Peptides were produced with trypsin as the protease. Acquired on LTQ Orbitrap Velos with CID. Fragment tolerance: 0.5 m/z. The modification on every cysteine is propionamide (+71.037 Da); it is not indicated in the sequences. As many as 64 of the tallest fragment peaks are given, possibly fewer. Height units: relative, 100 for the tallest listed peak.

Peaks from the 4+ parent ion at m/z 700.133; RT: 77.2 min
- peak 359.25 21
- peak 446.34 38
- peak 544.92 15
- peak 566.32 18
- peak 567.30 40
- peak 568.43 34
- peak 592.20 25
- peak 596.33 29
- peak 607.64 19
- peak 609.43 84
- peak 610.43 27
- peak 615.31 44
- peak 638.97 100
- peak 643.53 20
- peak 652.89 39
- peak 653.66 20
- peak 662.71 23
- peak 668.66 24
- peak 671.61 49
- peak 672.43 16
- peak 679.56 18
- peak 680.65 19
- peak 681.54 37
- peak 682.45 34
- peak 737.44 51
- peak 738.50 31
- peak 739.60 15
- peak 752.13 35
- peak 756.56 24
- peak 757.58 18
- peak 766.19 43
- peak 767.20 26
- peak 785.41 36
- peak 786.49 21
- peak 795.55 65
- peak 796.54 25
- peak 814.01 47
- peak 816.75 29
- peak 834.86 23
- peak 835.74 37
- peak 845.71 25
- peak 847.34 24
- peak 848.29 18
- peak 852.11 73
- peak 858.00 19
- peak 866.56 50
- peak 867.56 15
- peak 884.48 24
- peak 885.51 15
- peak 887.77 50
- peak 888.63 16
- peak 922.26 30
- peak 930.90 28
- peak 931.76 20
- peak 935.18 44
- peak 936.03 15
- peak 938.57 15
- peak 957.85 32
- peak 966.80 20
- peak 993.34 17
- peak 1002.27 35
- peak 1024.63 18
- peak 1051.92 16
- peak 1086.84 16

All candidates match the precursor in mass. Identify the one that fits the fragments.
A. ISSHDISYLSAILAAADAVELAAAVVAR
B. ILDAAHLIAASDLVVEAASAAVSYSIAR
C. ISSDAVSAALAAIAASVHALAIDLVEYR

Option B. Matched b and y ions per candidate: 3 for A, 18 for B and 5 for C.

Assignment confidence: 0.99
Peaks accounted for:
y3: 359.25
y4: 446.34
b12++: 596.33
y5: 609.43
y5 isotope: 610.43
b13++: 652.89
b15++: 752.13
y7: 795.55
y7 isotope: 796.54
b16++: 816.75
b17++: 852.11
y8: 866.56
y8 isotope: 867.56
b18++: 887.77
b19-H2O++: 922.26
b20++: 966.80
b21-H2O++: 993.34
b21++: 1002.27
y10: 1024.63
b22++: 1051.92